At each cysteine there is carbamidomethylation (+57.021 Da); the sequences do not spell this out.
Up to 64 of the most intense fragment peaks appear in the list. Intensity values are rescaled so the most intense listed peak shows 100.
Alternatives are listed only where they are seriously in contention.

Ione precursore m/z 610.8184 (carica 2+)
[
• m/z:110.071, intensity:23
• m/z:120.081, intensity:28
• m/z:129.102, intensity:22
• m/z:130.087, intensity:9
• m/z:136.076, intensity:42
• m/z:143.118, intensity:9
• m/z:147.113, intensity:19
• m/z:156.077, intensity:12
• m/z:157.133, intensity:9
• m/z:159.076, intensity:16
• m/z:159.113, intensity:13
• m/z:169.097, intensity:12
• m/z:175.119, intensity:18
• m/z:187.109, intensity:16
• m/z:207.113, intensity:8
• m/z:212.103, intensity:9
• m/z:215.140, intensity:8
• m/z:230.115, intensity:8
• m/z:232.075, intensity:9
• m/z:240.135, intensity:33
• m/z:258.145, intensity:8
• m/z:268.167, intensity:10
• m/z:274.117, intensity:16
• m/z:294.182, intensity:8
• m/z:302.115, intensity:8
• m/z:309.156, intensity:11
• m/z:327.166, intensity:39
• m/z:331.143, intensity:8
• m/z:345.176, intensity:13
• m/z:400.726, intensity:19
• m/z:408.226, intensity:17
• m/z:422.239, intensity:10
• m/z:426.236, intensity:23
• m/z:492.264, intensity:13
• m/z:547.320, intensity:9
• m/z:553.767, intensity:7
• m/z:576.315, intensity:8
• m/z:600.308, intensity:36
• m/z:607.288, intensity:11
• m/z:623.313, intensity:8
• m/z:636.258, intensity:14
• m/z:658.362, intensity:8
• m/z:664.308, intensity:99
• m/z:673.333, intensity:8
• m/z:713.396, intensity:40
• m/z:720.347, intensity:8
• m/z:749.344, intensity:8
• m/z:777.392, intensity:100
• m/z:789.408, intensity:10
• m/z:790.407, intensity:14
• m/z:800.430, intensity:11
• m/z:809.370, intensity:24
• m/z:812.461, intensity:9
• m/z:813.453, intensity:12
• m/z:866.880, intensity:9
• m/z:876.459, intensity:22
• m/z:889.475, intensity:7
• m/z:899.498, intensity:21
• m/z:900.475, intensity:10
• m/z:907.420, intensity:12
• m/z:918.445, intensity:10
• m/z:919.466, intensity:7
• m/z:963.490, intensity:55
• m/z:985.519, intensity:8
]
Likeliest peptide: ASVSVLGDLM(ox)GR
Conf.: very strong, 99%
PTMs: oxidation on M10; Formula: C50H89N15O18S; Share of listed intensity explained: 49%; Bonds covered: 8 of 11; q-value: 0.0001
Fragment assignments:
b2	159.076
y1	175.119
b3-18	240.135
b3	258.145
b4-18	327.166
b4	345.176
b5-18	426.236
y4	492.264
y6-64	600.308
y5	607.288
y6	664.308
y7-64	713.396
y7	777.392
y8-64	812.461
y8	876.459
y9-64	899.498
y9	963.490
Likely interfering peptide: DWEMHVQFK (2+, m/z 610.28): y1 147.113, y2 294.182, b2 302.115, y3 422.239, y5 658.362, y6 789.408, y7 918.445

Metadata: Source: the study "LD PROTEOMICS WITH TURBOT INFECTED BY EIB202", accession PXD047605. Material from Scophthalmus maximus was analysed. Conditions of this sample: material: liver lipid droplets; time: 48 hours post-injection; treatment: PBS injection (control). Enzyme: trypsin. Tandem mass spectra were obtained on Q Exactive HF by means of HCD fragmentation.